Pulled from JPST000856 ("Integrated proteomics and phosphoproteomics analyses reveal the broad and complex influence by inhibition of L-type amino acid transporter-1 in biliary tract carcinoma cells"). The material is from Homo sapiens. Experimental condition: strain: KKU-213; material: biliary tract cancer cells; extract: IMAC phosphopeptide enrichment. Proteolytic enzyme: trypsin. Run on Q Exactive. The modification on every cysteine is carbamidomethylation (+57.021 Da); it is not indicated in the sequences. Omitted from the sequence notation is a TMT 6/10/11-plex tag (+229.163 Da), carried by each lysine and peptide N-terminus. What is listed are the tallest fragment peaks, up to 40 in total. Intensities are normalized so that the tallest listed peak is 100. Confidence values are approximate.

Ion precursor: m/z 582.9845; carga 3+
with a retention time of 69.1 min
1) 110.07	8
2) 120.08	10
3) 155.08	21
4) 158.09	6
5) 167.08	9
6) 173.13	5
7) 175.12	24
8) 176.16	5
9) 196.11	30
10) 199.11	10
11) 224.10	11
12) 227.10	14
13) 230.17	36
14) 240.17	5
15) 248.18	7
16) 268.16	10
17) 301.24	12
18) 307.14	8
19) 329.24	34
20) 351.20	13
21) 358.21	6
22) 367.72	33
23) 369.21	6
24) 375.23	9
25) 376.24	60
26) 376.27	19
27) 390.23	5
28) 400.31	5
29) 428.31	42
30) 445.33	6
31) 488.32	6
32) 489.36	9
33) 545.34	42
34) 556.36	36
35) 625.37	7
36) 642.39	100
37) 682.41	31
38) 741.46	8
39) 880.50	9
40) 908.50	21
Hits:
* VVQGS(ph)PEVPGITVR: 99%
PTMs: phosphorylation on S5
Chemical formula: C71[13C]4H129N19[15N]O25P
Theoretical neutral mass: 1745.9280 Da
Share of listed intensity explained: 66%
Bond coverage: 9 of 13
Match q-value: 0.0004
Source protein: Integrator complex subunit 1 (INTS1, Q8N201)
Location: 1391-1404
Taxon: Homo sapiens
Residues the ladder does not order: G4-E7, T12-V13
Ion assignments: {"642.39": "y6", "428.31": "b2", "545.34": "y5", "230.17": "cleaved tag", "556.36": "b3", "329.24": "b1", "682.41": "b5-H3PO4", "175.12": "y1", "155.08": "PG internal", "908.50": "b7-H3PO4", "227.10": "PE internal", "301.24": "a1", "268.16": "PGI internal", "199.11": "PE-CO internal", "375.23": "y3", "741.46": "y7", "625.37": "y6-NH3", "488.32": "y4", "369.21": "PGIT internal", "158.09": "y1-NH3", "358.21": "y3-NH3", "400.31": "a2"}